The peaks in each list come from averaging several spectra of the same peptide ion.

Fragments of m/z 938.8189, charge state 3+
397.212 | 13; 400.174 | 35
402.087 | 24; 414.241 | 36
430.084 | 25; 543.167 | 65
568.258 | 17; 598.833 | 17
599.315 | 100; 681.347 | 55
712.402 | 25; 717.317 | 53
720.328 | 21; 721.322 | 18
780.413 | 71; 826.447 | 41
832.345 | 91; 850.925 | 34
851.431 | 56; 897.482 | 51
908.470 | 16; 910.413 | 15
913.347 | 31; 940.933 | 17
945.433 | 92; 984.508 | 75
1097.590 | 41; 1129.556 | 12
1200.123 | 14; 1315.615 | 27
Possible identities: {"ANVDPALVQEVYFGN(deam)VLSANLGQAPAR": "high, 95%"}
Mods: deamidation on N15
Molecular formula: C125H196N34O40
Monoisotopic mass: 2813.4348 Da
Matched intensity: 50%
Fragment annotation:
397.212 | 13 y4-NH3; 400.174 | 35 b4
402.087 | 24 ?; 414.241 | 36 y4
430.084 | 25 ?; 543.167 | 65 ?
568.258 | 17 b6; 598.833 | 17 y12²⁺
599.315 | 100 y6; 681.347 | 55 b7
712.402 | 25 y7; 717.317 | 53 ?
720.328 | 21 ?; 721.322 | 18 ?
780.413 | 71 b8; 826.447 | 41 y8
832.345 | 91 ?; 850.925 | 34 ?
851.431 | 56 ?; 897.482 | 51 y9
908.470 | 16 b9; 910.413 | 15 ?
913.347 | 31 ?; 940.933 | 17 ?
945.433 | 92 ?; 984.508 | 75 y10
1097.590 | 41 y11; 1129.556 | 12 ?
1200.123 | 14 ?; 1315.615 | 27 ?

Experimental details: Derived from Zea mays. Method used for fragmentation: CID.